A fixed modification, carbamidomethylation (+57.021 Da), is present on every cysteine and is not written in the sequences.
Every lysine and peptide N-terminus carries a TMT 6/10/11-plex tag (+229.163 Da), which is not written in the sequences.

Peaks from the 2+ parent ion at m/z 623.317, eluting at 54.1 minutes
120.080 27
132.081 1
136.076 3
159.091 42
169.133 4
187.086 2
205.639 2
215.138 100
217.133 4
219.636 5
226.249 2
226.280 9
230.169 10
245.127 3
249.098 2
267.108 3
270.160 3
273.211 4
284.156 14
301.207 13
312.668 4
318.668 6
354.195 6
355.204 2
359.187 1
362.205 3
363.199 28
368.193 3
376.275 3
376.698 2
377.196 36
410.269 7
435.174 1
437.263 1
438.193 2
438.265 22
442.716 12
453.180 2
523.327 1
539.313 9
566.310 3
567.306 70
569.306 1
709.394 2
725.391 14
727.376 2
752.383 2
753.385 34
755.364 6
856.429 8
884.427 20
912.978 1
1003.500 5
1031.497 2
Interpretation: AHEWMFPV
P(correct): 0.99
Mods: only the fixed ones; Formula: C57[13C]4H85N12[15N]O13S; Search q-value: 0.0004; Source protein: Branched-chain-amino-acid aminotransferase, mitochondrial (BCAT2, O15382); Stretches of unproven order: P7-V8
Identified fragments: 120.08 -> imm(F) | 159.09 -> imm(W) | 215.14 -> y2 | 217.13 -> internal FP-CO | 230.17 -> cleaved tag | 245.13 -> internal FP | 249.10 -> internal HE-H2O | 267.11 -> internal HE | 273.21 -> a1 | 301.21 -> b1 | 362.21 -> y3 | 368.19 -> b4-H2O++ | 377.20 -> b4++ | 410.27 -> a2 | 438.27 -> b2 | 442.72 -> b5++ | 539.31 -> a3 | 567.31 -> b3 | 725.39 -> a4 | 753.39 -> b4 | 856.43 -> a5 | 884.43 -> b5 | 1003.50 -> a6 | 1031.50 -> b6

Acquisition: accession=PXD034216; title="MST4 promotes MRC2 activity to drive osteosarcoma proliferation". Derived from Homo sapiens. Sample conditions: strain: SaOS-2; material: osteosarcoma cells; tmt mix: MST4 overexpression and empty vector control, three replicates each. Cleavage enzyme: trypsin. For these measurements the instrument was Orbitrap Fusion and fragmentation was done by HCD.